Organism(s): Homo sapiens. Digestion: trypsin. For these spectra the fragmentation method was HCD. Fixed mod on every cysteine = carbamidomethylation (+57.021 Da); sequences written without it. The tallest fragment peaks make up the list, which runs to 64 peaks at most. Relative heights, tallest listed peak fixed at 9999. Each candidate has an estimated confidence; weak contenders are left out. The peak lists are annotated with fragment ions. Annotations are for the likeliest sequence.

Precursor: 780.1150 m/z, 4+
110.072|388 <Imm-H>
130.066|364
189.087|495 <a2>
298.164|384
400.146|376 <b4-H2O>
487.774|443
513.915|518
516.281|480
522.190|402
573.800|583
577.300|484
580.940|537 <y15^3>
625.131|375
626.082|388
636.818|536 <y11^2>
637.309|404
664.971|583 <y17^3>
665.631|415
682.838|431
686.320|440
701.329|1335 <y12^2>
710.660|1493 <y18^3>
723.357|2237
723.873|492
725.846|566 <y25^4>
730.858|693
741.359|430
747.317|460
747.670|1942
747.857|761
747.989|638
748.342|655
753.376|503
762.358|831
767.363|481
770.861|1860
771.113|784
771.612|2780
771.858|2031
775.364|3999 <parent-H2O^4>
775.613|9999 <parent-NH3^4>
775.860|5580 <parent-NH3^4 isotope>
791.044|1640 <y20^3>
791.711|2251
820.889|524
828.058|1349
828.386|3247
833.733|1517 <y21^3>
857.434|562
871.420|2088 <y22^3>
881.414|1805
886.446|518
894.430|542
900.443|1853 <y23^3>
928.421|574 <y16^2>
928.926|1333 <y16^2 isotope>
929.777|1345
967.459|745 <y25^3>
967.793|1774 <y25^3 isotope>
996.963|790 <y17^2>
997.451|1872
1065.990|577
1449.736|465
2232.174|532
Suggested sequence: ESNSSLQLQHHDTTHEAATYGSMRPYR via the M+1 peak, good, 90%
PTMs: none
From protein: BTB/POZ domain-containing protein KCTD3 (KCTD3, Q9Y597)
Residues: 625-651
Species: Homo sapiens
Order not shown by the fragments: E1-S2, N3-S4, L8-Q9, T13-H15, A17-R27